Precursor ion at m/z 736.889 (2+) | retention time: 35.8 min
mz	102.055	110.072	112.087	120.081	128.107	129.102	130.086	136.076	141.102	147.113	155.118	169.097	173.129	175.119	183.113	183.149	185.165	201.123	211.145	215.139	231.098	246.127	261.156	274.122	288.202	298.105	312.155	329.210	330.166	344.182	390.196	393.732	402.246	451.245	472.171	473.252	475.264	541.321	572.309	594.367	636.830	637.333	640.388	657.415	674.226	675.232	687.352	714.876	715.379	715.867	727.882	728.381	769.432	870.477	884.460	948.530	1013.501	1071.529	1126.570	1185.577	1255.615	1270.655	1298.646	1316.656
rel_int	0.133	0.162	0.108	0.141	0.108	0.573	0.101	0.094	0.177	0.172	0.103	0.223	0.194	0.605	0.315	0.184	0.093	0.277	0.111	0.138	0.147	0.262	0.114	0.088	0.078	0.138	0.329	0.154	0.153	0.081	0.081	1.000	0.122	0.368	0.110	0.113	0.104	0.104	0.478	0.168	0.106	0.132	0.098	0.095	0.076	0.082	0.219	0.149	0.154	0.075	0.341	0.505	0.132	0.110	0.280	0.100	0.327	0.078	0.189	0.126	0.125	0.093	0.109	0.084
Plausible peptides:
1) VTELEDEVRNLR 0.99
PTMs: none | Molecular formula: C61H105N19O23 | Calculated mass: 1471.7631 Da | Bonds covered: 9 of 11 | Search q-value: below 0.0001 | Protein match: WD repeat-containing protein 18 (WDR18, Q9BV38) | Position in protein: 402-413 | Precursor neutral mass: 1471.763 Da | Order not fixed by the main ion series: L4-E5, V8-R9
Matched peaks:
mz,ion
175.119,y1
288.202,y2
402.246,y3
657.415,y5
393.732,y6 2+
451.245,y7 2+
572.309,y9 2+
636.830,y10 2+
687.352,y11 2+
201.123,b2
330.166,b3
1071.529,b9
1185.577,b10
1298.646,b11
541.321,y4-NH3
640.388,y5-NH3
769.432,y6-NH3
884.460,y7-NH3
1013.501,y8-NH3
1255.615,y10-NH3
183.113,b2-H2O
312.155,b3-H2O
173.129,a2
1270.655,a11
727.882,p-H2O 2+
728.381,p-NH3 2+
231.098,int. TE
344.182,int. TEL
102.055,E immonium
112.087,R-NH3 immonium
637.333,y10 2+ isotope

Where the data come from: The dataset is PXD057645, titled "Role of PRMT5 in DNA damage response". The sample is from Homo sapiens. Sample conditions: treatment: untreated. The sample was digested using trypsin. Run on Orbitrap Exploris 240, fragmented with HCD.